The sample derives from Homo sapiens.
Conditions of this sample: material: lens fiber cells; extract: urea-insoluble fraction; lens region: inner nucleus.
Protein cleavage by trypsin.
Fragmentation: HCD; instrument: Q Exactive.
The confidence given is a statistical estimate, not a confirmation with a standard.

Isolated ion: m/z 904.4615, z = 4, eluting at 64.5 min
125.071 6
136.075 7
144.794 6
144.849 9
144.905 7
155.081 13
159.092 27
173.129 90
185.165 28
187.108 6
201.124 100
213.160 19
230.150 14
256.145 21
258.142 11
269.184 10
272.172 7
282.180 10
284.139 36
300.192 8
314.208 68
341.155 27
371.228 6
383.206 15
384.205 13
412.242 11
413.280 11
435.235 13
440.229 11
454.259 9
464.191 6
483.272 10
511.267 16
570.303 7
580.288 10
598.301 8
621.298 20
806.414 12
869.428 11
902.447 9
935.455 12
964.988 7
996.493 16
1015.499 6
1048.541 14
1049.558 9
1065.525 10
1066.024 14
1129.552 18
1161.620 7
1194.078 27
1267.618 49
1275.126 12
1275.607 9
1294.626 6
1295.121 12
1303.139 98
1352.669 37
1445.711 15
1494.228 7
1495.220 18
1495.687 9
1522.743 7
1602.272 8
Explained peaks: [(136.075, "imm(Y)"), (155.081, "int(GP)"), (159.092, "imm(W)"), (173.129, "a(2)+"), (185.165, "int(IV-CO)"), (187.108, "int(VS)"), (201.124, "b(2)+"), (213.160, "int(IV)"), (256.145, "int(PW-CO)"), (272.172, "y(2)+"), (282.180, "int(IVS-H2O)"), (284.139, "int(PW)"), (300.192, "int(IVS)"), (314.208, "b(3)+"), (371.228, "int(IVSA)"), (383.206, "int(PWV)"), (413.280, "b(4)+"), (435.235, "y(3)+"), (440.229, "int(GPWV)"), (621.298, "y(5)+"), (806.414, "y(6)+"), (935.455, "y(7)+"), (964.988, "y(15)++"), (996.493, "y(24)+++"), (1015.499, "y(25)+++"), (1048.541, "y(8)+"), (1065.525, "y(17)++"), (1066.024, "y(17)++ 13C"), (1129.552, "y(18)++"), (1161.620, "y(9)+"), (1194.078, "y(19)++"), (1267.618, "y(20)++"), (1275.126, "b(23)-H2O++"), (1294.626, "y(21)-NH3++"), (1295.121, "y(21)-NH3++ 13C"), (1303.139, "y(21)++"), (1352.669, "y(22)++"), (1445.711, "y(23)++"), (1494.228, "y(24)++"), (1522.743, "y(25)++")]
Match: SIIVSAGPWVAFEQSNFRGEMFILEK(cam)GEYPR (0.70)